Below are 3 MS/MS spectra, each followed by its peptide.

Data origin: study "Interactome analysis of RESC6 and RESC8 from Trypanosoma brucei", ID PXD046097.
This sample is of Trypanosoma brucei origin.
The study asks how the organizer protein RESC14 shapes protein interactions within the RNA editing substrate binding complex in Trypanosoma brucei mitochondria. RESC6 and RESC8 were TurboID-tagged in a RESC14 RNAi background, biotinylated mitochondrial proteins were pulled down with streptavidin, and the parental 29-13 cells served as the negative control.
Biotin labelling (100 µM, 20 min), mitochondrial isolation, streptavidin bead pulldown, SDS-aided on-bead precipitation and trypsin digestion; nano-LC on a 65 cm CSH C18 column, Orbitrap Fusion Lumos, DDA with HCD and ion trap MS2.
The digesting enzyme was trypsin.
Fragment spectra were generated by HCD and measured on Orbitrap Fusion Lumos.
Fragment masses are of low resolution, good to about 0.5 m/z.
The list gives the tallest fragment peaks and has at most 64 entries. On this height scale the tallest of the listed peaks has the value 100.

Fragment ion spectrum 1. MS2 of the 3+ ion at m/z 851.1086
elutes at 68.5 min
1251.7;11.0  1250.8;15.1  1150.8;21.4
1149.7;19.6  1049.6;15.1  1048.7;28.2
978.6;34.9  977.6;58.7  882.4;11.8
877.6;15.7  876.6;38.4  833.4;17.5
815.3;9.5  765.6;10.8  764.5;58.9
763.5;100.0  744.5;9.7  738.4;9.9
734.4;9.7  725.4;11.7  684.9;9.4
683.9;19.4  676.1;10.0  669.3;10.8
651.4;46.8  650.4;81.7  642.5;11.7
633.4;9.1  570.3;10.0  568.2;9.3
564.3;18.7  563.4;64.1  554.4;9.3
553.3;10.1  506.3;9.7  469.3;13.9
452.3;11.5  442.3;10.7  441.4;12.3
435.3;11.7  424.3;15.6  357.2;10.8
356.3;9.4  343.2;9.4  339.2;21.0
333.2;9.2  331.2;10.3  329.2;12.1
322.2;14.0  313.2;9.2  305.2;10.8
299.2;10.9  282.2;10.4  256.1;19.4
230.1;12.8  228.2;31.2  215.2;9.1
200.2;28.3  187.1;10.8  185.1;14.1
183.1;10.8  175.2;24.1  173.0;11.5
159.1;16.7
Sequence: QVAGLTNDTAGDGTTTATILSGAIFR (confidence 99%)
Modified residues: none
Elemental formula: C108H179N31O40
Calculated monoisotopic mass: 2550.2926 Da
Cleavages seen: 17 of 25
Protein: Chaperonin Hsp60, mitochondrial, putative (Tb11.01.6680, Q381T1)
Location: 89-114
Fragment annotation: 763.5 (y7); 650.4 (y6); 563.4 (y5); 764.5 (y7 13C); 977.6 (y9); 876.6 (y8); 978.6 (y9 13C); 228.2 (b2); 200.2 (a2); 1048.7 (y10); 175.2 (y1); 339.2 (b4-17); 1149.7 (y11); 564.3 (y5 13C); 877.6 (y8 13C); 1250.8 (y12); 1049.6 (y10 13C); 322.2 (y2); 469.3 (b5); 441.4 (a5); 882.4 (b9-18); 435.3 (y3); 642.5 (b14-18^2); 452.3 (b5-17); 1251.7 (y12 13C); 299.2 (b3); 305.2 (y2-17); 282.2 (b3-17 or y5^2); 570.3 (b6); 506.3 (y4); 356.3 (b4)

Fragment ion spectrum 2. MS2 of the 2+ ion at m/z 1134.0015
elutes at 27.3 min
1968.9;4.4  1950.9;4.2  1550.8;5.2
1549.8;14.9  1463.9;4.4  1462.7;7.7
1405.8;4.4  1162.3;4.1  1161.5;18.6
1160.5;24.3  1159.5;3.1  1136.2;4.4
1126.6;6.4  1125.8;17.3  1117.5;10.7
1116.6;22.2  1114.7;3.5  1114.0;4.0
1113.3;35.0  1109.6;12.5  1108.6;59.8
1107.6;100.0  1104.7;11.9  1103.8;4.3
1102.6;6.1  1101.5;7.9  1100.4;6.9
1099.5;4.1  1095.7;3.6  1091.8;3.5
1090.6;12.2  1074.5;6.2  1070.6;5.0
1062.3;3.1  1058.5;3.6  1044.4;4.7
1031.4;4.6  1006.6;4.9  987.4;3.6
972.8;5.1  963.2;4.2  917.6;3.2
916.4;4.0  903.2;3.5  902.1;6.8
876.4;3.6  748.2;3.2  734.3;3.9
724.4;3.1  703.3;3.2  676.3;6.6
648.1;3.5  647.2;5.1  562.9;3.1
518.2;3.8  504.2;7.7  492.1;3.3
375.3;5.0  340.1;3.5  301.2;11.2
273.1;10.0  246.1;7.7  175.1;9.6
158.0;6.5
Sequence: HYSSSRSGGGGGGGGC(cam)GGGGGVSSLR (confidence 90%)
Modified residues: carbamidomethylation on C16
Elemental formula: C87H139N35O35S
Calculated monoisotopic mass: 2265.9894 Da
Cleavages seen: 8 of 25
Protein: Keratin, type I cytoskeletal 10 (KRT10, P13645)
Location: 10-35
Fragment annotation: 1160.5 (y14-17); 1161.5 (y14-17 13C); 1549.8 (y20); 1090.6 (b12); 301.2 (b2); 273.1 (a2); 175.1 (y1); 1462.7 (y19); 158.0 (y1-17); 1550.8 (y20 13C); 375.3 (y3); 1006.6 (y11); 1405.8 (y18); 1463.9 (y19 13C); 1091.8 (b12 13C); 703.3 (y18^2); 1159.5 (y14-18)

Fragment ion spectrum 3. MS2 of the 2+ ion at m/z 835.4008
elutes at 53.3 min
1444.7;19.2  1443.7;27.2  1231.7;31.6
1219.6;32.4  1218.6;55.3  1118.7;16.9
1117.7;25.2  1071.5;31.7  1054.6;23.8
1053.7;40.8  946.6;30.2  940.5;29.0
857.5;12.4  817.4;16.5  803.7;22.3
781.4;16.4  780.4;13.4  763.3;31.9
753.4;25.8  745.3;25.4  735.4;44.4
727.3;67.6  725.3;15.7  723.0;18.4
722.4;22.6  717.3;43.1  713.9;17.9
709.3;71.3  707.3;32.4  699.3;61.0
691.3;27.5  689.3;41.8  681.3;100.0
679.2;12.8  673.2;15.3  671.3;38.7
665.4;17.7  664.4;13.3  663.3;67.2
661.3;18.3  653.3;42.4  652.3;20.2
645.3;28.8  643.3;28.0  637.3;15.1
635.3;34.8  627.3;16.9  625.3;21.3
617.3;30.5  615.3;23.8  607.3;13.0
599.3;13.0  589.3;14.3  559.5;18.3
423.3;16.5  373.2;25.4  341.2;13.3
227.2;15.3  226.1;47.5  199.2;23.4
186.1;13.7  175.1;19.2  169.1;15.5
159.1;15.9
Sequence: IIPQFMC(cam)QGGDFTR (confidence 98%)
Modified residues: carbamidomethylation on C7
Elemental formula: C73H112N20O21S2
Calculated monoisotopic mass: 1668.7752 Da
Cleavages seen: 8 of 13
Protein: Peptidyl-prolyl cis-trans isomerase (Tb11.03.0250, Q387G2)
Location: 66-79
Fragment annotation: 1218.6 (y10); 1219.6 (y10 13C); 1071.5 (y9); 940.5 (y8); 1443.7 (y12); 199.2 (a2); 722.4 (y12^2); 652.3 (y6); 1444.7 (y12 13C); 175.1 (y1); 423.3 (y3); 780.4 (y7); 599.3 (b5)